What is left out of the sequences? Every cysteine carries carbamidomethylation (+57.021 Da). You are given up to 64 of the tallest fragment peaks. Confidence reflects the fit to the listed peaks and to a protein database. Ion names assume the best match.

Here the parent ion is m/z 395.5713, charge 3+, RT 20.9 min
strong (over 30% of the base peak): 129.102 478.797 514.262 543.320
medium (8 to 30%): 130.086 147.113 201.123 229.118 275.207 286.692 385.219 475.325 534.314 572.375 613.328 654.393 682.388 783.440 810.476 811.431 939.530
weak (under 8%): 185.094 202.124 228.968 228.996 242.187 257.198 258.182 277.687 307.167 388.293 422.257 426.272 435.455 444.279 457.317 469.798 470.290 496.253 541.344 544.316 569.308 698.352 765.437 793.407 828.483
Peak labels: 147.113 (y1), 275.207 (y2), 388.293 (y3), 475.325 (y4), 572.375 (y5), 286.692 (y5^2), 422.257 (y7^2), 478.797 (y8^2), 543.320 (y9^2), 229.118 (b2), 613.328 (b5), 307.167 (b5^2), 129.102 (y1-18), 130.086 (y1-17), 257.198 (y2-18), 258.182 (y2-17), 457.317 (y4-18), 277.687 (y5-18^2), 469.798 (y8-18^2), 470.290 (y8-17^2), 534.314 (y9-18^2), 201.123 (a2), 185.094 (internal-PS), 242.187 (internal-LK), 385.219 (internal-IRD), 426.272 (internal-PSLK), 514.262 (internal-EIRD)
Assignment: VEIRDPSLKK (prob. 0.99)
Chemical formula: C52H93N15O16; Theoretical neutral mass: 1183.6925 Da; Precursor error: -0.3 ppm; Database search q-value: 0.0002; Order not shown by the fragments: R4-D5

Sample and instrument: The sample: organism: Metallosphaera javensis; material: whole cells; treatment: none (host monoculture). For digestion, trypsin was used. The instrument in this experiment was Orbitrap Exploris 480; ions were fragmented by HCD.